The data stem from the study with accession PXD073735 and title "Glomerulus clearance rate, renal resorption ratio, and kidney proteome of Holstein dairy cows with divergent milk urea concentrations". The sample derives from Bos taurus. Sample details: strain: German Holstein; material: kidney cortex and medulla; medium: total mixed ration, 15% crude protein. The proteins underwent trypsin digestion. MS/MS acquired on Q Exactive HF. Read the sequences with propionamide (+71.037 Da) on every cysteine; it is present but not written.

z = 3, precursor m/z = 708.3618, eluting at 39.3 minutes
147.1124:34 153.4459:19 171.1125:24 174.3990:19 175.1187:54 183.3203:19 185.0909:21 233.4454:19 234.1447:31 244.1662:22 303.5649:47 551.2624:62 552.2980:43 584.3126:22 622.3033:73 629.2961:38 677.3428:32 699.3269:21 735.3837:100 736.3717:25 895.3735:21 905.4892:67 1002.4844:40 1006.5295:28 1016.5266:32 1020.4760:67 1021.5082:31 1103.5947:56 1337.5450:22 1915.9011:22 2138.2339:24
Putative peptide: KLTTEADSSSPTGILATSESK - good
Elemental formula: C88H151N23O37; Mass error: -0.3 ppm; Intensity explained: 60%; Bonds covered: 8 of 20; Protein: Shootin-1 (SHTN1, A0A3Q1MCX8); Species: Bos taurus; Order taken from the database: K1-S10, G13-I14, T17-E19
Identified fragments: 147.1124: y1+, 171.1125: internal GI, 185.0909: internal SP, 234.1447: y2+, 551.2624: y5+, 552.2980: y11++, 622.3033: y6+, 629.2961: b13-H2O++, 735.3837: y7+, 905.4892: y9+, 1002.4844: b10-H2O+, 1006.5295: y10+, 1020.4760: b10+, 1103.5947: y11+